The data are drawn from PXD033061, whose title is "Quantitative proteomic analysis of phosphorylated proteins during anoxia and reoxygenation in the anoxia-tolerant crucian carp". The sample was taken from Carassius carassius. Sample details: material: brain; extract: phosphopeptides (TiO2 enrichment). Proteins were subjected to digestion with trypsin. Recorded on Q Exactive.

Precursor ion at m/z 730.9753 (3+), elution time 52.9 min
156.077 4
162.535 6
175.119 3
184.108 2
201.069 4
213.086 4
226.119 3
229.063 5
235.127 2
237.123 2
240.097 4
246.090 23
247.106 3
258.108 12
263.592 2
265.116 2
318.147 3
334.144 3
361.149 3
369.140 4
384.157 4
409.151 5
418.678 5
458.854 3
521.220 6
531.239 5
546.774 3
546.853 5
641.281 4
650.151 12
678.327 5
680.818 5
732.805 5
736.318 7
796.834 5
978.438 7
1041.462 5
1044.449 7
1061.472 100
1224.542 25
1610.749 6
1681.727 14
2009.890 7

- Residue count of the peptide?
  Its length is 18 residues.

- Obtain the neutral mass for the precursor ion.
  2189.904 Da [(m/z − 1.00728) × 3].

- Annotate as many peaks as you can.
  156.08 y1 | 213.09 int(PD) | 229.06 b2-NH3 | 237.12 int(YT-CO) | 240.10 int(EQ-H2O) | 246.09 b2 | 247.11 int(YT-H2O) | 258.11 int(EQ) | 265.12 int(YT) | 384.16 y3 | 409.15 b3 | 521.22 y4 | 531.24 y9^2+ | 732.81 y12-NH3^2+ | 736.32 y6 | 796.83 y13-H2O^2+ | 1044.45 y9-NH3 | 1061.47 y9 | 1224.54 y10 | 1681.73 y14

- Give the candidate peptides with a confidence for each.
  MNYTAEQEYPDLSQHNNH (99%)

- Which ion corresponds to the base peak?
  Ion y9 is the peak at m/z 1061.472: the last 9 residues (PDLSQHNNH), charge 1+.

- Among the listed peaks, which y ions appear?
  y1, y3, y4, y6, y9, y10 and y14.